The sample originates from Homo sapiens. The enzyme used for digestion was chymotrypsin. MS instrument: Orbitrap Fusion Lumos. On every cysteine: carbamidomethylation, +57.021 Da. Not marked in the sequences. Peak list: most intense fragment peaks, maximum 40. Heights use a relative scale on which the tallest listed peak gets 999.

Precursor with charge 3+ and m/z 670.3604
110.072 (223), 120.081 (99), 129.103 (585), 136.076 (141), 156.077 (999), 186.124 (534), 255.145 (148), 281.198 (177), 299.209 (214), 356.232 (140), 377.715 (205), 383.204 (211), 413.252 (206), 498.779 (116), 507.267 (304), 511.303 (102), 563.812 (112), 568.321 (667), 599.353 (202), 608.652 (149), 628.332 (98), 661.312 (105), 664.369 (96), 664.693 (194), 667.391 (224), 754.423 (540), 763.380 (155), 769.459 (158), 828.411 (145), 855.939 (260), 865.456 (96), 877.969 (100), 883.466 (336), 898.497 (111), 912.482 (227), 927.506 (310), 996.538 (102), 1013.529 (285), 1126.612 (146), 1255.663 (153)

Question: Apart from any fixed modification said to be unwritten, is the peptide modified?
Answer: None.

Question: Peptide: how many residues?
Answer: The peptide is 20 residues long.

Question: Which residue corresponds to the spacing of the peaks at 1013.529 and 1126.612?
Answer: The gap amounts to 113.083; the matching residue is leucine or isoleucine (L/I) at residue mass 113.084.

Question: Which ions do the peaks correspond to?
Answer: 156.077 -> y1+ +H, 255.145 -> y2+ +V, 383.204 -> y4+ +GA, 511.303 -> y5+ +K, 568.321 -> y6+ +G, 667.391 -> y7+ +V, 754.423 -> y8+ +S, 377.715 -> y8++, 883.466 -> y9+ +E, 498.779 -> y10++ +L, 763.380 -> y15++, 855.939 -> y17++ +GK, 912.482 -> y18++ +L, 608.652 -> y18+++, 186.124 -> b2+ +GK, 299.209 -> b3+ +L, 356.232 -> b4+ +G, 599.353 -> b6+ +KD, 769.459 -> b8+ +AV, 898.497 -> b9+ +E, 1013.529 -> b10+ +D, 507.267 -> b10++, 1126.612 -> b11+ +L, 563.812 -> b11++, 1255.663 -> b12+ +E, 628.332 -> b12++, 877.969 -> b18++, 927.506 -> b19++ +V, 865.456 -> y9-H2O+, 281.198 -> b3-H2O+, 664.693 -> precursor-NH3+++, 110.072 -> imm H

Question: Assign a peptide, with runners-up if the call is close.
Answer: GKLGKDAVEDLESVGKGAVH
Assignment confidence: firm
Alternative assignments: nothing close